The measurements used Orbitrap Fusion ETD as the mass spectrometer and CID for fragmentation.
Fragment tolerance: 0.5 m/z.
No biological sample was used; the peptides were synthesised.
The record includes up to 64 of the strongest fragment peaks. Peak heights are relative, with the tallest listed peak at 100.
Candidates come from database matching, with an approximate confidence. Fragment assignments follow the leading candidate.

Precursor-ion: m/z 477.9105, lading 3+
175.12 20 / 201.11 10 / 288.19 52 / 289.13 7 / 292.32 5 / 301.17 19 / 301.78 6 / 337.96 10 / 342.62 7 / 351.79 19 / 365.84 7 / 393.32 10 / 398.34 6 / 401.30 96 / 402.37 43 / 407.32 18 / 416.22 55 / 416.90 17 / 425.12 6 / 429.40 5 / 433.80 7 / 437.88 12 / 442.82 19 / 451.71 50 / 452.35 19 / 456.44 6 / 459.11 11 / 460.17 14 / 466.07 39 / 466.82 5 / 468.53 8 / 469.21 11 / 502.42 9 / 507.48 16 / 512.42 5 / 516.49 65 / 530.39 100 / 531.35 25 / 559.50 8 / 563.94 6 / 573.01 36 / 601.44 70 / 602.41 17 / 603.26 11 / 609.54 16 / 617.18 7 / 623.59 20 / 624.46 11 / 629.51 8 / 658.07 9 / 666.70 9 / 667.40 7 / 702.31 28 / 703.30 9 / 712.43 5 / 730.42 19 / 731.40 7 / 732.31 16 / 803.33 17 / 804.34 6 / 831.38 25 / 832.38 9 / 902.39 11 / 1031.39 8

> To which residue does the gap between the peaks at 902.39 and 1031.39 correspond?
The residue mass of glutamate (E) is 129.04, which matches the gap of 129.00.

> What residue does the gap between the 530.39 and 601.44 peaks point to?
Observed 71.05, residue mass 71.04, matched to alanine (A).

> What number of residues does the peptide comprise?
It contains 12 residues.

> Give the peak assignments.
175.12: y1 +R
288.19: y2 +I
401.30: y3 +I
201.11: y3++
530.39: y4 +E
601.44: y5 +A
301.17: y5++
730.42: y6 +E
365.84: y6++
609.54: y10++
666.70: y11++ +D
702.31: b6
351.79: b6++
831.38: b7 +E
416.22: b7++
902.39: b8 +A
451.71: b8++
1031.39: b9 +E
516.49: b9++
573.01: b10++ +I
629.51: b11++ +I
512.42: y4-H2O
712.43: y6-H2O
469.21: b4-NH3
342.62: b6-H2O++
407.32: b7-H2O++
442.82: b8-H2O++
563.94: b10-H2O++
602.41: y5 13C
703.30: b6 13C
731.40: y6 13C
832.38: b7 13C

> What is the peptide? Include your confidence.
VDRDSEEAEIIR (high, 99%)

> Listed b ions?
b6, b7, b8, b9, b10 and b11.

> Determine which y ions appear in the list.
y1, y2, y3, y4, y5, y6, y10 and y11.